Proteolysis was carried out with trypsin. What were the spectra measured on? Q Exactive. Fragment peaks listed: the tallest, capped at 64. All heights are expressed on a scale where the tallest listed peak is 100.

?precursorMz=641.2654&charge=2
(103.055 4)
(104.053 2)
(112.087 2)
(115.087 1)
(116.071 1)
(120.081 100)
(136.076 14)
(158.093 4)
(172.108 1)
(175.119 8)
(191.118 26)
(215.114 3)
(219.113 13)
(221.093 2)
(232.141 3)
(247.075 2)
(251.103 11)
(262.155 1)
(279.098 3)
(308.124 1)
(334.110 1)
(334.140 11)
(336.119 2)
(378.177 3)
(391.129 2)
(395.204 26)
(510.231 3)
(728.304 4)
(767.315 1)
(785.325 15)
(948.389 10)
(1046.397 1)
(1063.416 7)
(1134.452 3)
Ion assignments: y1+ (175.119) | y2+ (232.141) | y3+ (395.204) | y4+ (510.231) | y6+ (728.304) | y7+ (785.325) | y8+ (948.389) | y9+ (1063.416) | y10+ (1134.452) | b2+ (219.113) | b3+ (334.140) | y1-NH3+ (158.093) | y2-NH3+ (215.114) | y3-NH3+ (378.177) | y7-H2O+ (767.315) | y9-NH3+ (1046.397) | a2+ (191.118) | internal-YG (221.093) | internal-MD (247.075) | internal-DY-CO (251.103) | internal-DY (279.098) | internal-YGS (308.124) | internal-SMD (334.110) | internal-DYG (336.119) | internal-GSMD (391.129) | imm(M) (104.053) | imm(R-NH3) (112.087) | imm(F) (120.081) | imm(Y) (136.076)
Peptide: FADYGSMDYGR (99%)
PTMs: none; Molecular formula: C56H76N14O19S; Mass error: +2.4 ppm; Share of listed intensity explained: 97%; Cleavages seen: 9 of 10; Observed mass: 1280.516 Da; Order taken from the database: S6-M7